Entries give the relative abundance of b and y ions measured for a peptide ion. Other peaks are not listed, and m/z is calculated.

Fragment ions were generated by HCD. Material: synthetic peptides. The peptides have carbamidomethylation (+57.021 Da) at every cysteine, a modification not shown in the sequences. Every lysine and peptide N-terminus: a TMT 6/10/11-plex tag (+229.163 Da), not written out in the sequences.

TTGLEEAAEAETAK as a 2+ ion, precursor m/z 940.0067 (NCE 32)
331.22	500	b1
376.28	999	y1
432.27	333	b2
447.31	500	y2
489.29	333	b3
548.36	833	y3
602.37	500	b4
677.40	333	y4
731.41	666	b5
748.44	666	y5
860.46	833	b6
877.48	333	y6
948.52	500	y7
1002.53	500	b8
1019.56	500	y8
1131.57	500	b9
1148.60	333	y9
1202.61	333	b10
1277.64	333	y10
1331.65	333	b11
1447.75	166	y12
1548.80	166	y13

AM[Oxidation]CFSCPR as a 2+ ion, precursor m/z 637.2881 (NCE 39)
175.12	477	y1
272.17	749	y2
301.21	999	b1
432.20	204	y3
448.24	114	b2
519.23	204	y4
608.27	272	b3
666.30	522	y5
755.34	114	b4
826.33	340	y6
842.37	114	b5
1002.40	68	b6

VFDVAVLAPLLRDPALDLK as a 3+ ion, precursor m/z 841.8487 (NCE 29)
329.24	428	b1
376.28	143	y1
489.36	856	y2
591.33	571	b3
690.40	143	b4
740.46	143	y11++
761.44	143	b5
762.48	143	b12++
819.99	999	b13++
860.51	285	b6
885.56	714	y6
917.57	285	y15++
967.11	714	y16++
973.59	143	b7
1018.09	999	b17++
1024.62	143	y17++
1044.63	285	b8
1098.15	428	y18++

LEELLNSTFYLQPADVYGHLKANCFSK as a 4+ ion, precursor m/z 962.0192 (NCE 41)
343.25	220	b1
376.28	450	y1
463.31	90	y2
472.30	170	b2
601.34	569	b3
610.38	60	y3
656.88	60	y7++
713.42	100	y8++
714.42	999	b4
770.41	90	y4
781.95	50	y9++
810.46	80	y10++
827.51	659	b5
884.45	110	y5
891.99	70	y11++
941.55	310	b6
955.49	110	y6
999.04	60	y13++
1028.58	100	b7
1083.08	70	y15++
1129.63	120	b8
1276.70	70	b9
1312.74	70	y7
1425.83	60	y8

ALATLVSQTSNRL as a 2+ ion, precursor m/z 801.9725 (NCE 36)
288.20	50	y2
301.21	999	b1
402.25	50	y3
414.29	669	b2
485.33	490	b3
489.28	70	y4
586.38	470	b4
590.33	70	y5
699.46	440	b5
718.38	40	y6
736.43	140	b12++
798.53	360	b6
805.42	200	y7
885.56	100	b7
904.48	180	y8
1013.62	40	b8
1017.57	100	y9
1114.67	30	b9
1118.62	170	y10
1189.65	250	y11
1302.74	160	y12
1315.74	20	b11

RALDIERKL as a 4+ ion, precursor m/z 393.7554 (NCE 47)
132.10	30	y1
193.64	240	b1++
229.16	70	b2++
285.70	60	b3++
323.23	20	y3++
343.21	999	b4++
386.27	60	b1
387.76	80	y4++
399.76	30	b5++
444.30	50	y5++
457.31	30	b2
464.28	50	b6++
489.36	110	y2
501.81	30	y6++
542.33	10	b7++
570.39	30	b3
685.42	90	b4
927.55	20	b6

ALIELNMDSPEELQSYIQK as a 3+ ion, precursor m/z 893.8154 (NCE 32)
301.21	80	b1
309.21	30	y3++
376.28	769	y1
414.29	140	b2
504.33	999	y2
527.38	260	b3
617.42	609	y3
656.42	480	b4
732.40	60	y10++
769.50	400	b5
775.92	40	y11++
780.48	460	y4
867.51	789	y5
883.55	400	b6
995.57	390	y6
1014.59	300	b7
1108.66	150	y7
1129.61	509	b8
1216.64	969	b9
1237.70	50	y8
1442.74	40	b11
1463.79	70	y10
1571.78	90	b12
1684.87	50	b13

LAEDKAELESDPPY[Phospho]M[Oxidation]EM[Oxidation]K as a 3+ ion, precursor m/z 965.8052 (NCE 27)
376.28	10	y1
608.35	40	b7++
618.77	180	y7++
658.36	30	b4
664.89	30	b8++
729.42	50	b9++
772.93	30	b10++
830.45	999	b11++
878.97	20	b12++
1119.53	20	y14++
1236.52	190	y7
1659.88	40	b11

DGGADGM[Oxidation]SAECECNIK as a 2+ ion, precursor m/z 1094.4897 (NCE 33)
345.20	391	b1
376.28	565	y1
402.22	43	b2
459.24	43	b3
489.36	130	y2
530.28	130	b4
603.40	87	y3
645.30	999	b5
702.33	87	b6
763.43	174	y4
849.36	43	b7
892.48	43	y5
1007.43	43	b9
1052.51	130	y6
1181.55	87	y7
1252.59	87	y8
1339.62	43	y9
1543.68	43	y11

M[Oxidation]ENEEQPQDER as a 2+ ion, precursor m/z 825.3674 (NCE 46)
175.12	519	y1
304.16	999	y2
377.21	20	b1
419.19	50	y3
506.25	20	b2
547.25	20	y4
620.29	20	b3
644.30	150	y5
772.36	70	y6
901.40	70	y7
1030.44	30	y8
1144.49	30	y9
1273.53	30	y10

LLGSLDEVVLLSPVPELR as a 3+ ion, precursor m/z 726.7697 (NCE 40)
175.12	270	y1
288.20	230	y2
343.25	200	b1
456.34	130	b2
513.36	80	b3
514.30	210	y4
600.39	230	b4
710.42	470	y6
713.48	210	b5
797.45	360	y7
828.50	480	b6
910.54	250	y8
957.55	999	b7
1023.62	110	y9
1056.61	300	b8
1155.68	130	b9